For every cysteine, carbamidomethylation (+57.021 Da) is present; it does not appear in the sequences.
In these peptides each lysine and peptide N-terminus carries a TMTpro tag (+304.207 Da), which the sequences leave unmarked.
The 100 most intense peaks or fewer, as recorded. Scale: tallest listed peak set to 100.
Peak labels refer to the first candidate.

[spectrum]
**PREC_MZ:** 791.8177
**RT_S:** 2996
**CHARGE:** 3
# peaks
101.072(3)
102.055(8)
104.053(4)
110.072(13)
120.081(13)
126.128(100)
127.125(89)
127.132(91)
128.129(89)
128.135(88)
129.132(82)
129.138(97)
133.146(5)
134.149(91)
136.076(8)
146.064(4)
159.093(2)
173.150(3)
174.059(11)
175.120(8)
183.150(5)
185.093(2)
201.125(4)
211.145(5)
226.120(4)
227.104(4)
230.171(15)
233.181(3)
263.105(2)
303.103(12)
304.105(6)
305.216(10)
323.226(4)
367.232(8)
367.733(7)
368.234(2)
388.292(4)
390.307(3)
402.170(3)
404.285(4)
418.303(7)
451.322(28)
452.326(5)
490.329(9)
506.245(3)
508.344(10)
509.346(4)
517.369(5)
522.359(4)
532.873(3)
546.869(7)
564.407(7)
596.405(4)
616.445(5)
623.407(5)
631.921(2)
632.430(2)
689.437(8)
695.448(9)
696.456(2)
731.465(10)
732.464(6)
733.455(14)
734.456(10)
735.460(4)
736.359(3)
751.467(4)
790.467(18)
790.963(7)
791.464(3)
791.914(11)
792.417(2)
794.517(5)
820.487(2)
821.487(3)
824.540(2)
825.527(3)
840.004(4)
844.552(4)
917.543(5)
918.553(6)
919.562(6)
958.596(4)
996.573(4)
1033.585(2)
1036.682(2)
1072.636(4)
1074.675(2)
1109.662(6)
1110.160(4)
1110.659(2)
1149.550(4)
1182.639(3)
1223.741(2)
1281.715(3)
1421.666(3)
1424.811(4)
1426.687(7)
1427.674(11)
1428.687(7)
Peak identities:
- y1 +K, 451.32
- y2 +L, 564.41
- y3 +M, 695.45
- y4 +V, 794.52
- y6 +SD, 996.57
- y8 +AD, 1182.64
- y9 +V, 1281.72
- b1 +L, 418.30
- b3++ +KE, 490.33
- b4++ +I, 546.87
- b5++ +V, 596.41
- b6++ +A, 631.92
- b7++ +D, 689.44
- b10++ +SDV, 840.00
- b6-NH3++, 623.41
- a1, 390.31
- imm E, 102.06
- imm M, 104.05
- cleaved tag, 305.22
- reporter, 126.13
- reporter, 127.13
- reporter, 127.13
- reporter, 128.13
- reporter, 128.14
- reporter, 129.13
- reporter, 129.14
- reporter, 133.15
- reporter, 134.15
- y1 13C, 452.33
- y3 13C, 696.46
Peptide call: LKEIVADSDVMLK
Confidence: 0.99
PTMs: only the fixed ones
Calculated mass: 2372.4171 Da
Precursor mass error: +6.0 ppm
Intensity explained: 69%
Measured neutral mass: 2372.431 Da
Likely co-fragmented peptide: VLVDINNPEPLIQTAK (3+), giving b2 517.37, y2 522.36, b4 731.47, y4 751.47, b5 844.55, b6 958.60, b7 1072.64

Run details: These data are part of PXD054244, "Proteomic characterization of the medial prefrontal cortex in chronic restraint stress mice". The sample was taken from Mus musculus. Sample details: material: medial prefrontal cortex. Digestion protease: trypsin. The instrument used was Orbitrap Fusion Lumos.